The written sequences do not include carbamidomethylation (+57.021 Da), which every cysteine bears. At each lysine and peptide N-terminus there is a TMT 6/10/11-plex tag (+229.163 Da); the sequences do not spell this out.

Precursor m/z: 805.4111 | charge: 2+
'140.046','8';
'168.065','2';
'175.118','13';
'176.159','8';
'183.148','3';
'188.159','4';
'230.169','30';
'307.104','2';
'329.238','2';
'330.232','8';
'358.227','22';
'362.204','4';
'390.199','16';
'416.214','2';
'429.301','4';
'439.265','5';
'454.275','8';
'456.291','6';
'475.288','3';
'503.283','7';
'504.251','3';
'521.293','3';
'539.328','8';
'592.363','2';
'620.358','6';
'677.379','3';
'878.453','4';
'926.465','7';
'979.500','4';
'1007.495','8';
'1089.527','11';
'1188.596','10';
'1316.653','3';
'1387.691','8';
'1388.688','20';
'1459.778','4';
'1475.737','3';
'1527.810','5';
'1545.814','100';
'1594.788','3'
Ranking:
  QVYGSNEM(ox)PLAR (confidence 85%)
  QYVGSNEM(ox)PLAR (confidence 10%)
Two adjacent residues could be the other way round.
Mods: oxidation on M8
Calculated mass: 1608.8133 Da
Mass error: -3.5 ppm
Bonds covered: 7 of 11
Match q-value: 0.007
Source protein: Calcium-transporting ATPase (NEMVEDRAFT_v1g166010, A7S3H9)
Residues: 69-80
Neutral mass: 1608.808 Da
Order not shown by the fragments: V2-Y3, S5-N6, P9-A11
Identified fragments (first sequence): 230.17 -> whole tag; 358.23 -> b1; 175.12 -> y1; 1089.53 -> y10-64; 1188.60 -> y11-64; 539.33 -> y5-64; 1007.50 -> b7; 330.23 -> a1; 926.47 -> y9-64; 456.29 -> y4; 620.36 -> b3; 439.27 -> y4-17; 429.30 -> a2; 878.45 -> b6; 979.50 -> a7; 677.38 -> b4; 592.36 -> a3

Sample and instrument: organism=Nematostella vectensis. Experimental condition: material: decellularized mesoglea (extracellular matrix). Protein digestion was performed with trypsin. Instrument for these spectra: Q Exactive.